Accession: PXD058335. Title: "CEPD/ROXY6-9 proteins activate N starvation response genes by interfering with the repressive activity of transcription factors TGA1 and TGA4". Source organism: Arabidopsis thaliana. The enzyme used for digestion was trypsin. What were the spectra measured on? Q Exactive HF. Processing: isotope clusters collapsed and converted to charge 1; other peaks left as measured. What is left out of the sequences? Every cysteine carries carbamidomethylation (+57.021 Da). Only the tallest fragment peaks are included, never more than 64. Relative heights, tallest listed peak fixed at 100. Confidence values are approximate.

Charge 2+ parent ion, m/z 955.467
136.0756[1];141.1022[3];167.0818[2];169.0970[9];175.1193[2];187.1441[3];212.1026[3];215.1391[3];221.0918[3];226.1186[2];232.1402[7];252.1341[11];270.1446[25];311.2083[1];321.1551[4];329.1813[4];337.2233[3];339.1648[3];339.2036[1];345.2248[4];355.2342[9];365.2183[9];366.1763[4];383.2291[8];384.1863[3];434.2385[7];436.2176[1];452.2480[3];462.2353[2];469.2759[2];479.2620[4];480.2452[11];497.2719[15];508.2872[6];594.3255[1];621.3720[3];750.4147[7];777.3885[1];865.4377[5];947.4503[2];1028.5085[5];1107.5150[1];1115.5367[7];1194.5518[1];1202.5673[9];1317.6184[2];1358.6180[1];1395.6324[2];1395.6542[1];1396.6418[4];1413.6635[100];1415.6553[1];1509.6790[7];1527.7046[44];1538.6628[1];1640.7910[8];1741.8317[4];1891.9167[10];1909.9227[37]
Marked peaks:
y1 +R 175.1193
y2 +G 232.1402
y3 +I 345.2248
y4 +Y 508.2872
y5 +L 621.3720
y6 +E 750.4147
y7 +D 865.4377
y8 +Y 1028.5085
y9 +S 1115.5367
y10 +S 1202.5673
y12 +PN 1413.6635
y13 +N 1527.7046
y14 +I 1640.7910
y15 +T 1741.8317
b2 +PA 169.0970
b3 +T 270.1446
b4 +I 383.2291
b5 +N 497.2719
b6 +P 594.3255
y12-H2O 1395.6542
y12-NH3 1396.6418
b3-H2O 252.1341
b4-H2O 365.2183
b5-H2O 479.2620
b5-NH3 480.2452
b8-H2O 777.3885
a2 141.1022
a4 355.2342
a5 469.2759
precursor 1909.9227
internal-TI-CO 187.1441
internal-NP 212.1026
internal-TI 215.1391
internal-TIN 329.1813
immonium Y 136.0756
Peptide call: PATINPNSSYDELYIGR - 99%
PTMs: none | Monoisotopic mass: 1908.9218 Da | Backbone bonds with an ion: 15 of 16 | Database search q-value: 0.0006 | Specificity: one end was not made by the enzyme | Order not fixed by the main ion series: P1-A2